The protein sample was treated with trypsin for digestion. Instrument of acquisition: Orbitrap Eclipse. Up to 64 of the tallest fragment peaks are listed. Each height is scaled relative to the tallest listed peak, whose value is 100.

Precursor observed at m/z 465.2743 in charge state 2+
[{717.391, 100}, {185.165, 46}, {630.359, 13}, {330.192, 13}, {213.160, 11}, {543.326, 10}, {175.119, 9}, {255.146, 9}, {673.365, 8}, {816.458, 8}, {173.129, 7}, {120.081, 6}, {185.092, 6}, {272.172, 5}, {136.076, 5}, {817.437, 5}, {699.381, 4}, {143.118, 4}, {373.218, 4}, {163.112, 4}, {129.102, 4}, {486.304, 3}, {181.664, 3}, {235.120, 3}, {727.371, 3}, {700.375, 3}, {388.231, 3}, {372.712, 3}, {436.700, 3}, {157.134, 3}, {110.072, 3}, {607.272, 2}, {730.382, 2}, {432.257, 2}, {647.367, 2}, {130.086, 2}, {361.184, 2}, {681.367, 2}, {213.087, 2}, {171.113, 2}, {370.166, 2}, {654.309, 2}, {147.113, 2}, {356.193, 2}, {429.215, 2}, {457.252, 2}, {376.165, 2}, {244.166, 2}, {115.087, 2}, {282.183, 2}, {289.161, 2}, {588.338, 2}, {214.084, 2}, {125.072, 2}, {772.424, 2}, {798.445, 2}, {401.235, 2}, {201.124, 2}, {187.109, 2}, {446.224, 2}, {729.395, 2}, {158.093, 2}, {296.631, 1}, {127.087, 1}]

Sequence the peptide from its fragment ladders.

The uncharged mass of the precursor at m/z 465.2743 (2+) is 928.534 Da.

The y series is read from the C-terminus and starts from water plus a proton (19.018):
y1 175.119: +156.101 = R
y2 272.172: +97.053 = P
y3 373.218: +101.046 = T
y4 486.304: +113.086 = L/I
y5 543.326: +57.022 = G
y6 630.359: +87.033 = S
y7 717.391: +87.032 = S
y8 816.458: +99.067 = V
Difference between MH+ and the last y ion: 113.08 = L/I

Matched peptide: LVSSGLTPR. Calculated mass: 928.534 Da. The masses do not tell L from I, so that choice is not read from the ladders.

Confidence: firm, 99%
Interpreted peaks: internal GL-CO at 143.118, y1-NH3 at 158.093, internal GL at 171.113, y1 at 175.119, a2 at 185.165, internal VS at 187.109, b2 at 213.160, y2-NH3 at 255.146, y2 at 272.172, b3-H2O at 282.183, y3-NH3 at 356.193, y3 at 373.218, y4 at 486.304, y5 at 543.326, y6 at 630.359, y7-H2O at 699.381, y7 at 717.391, y8-H2O at 798.445, y8 at 816.458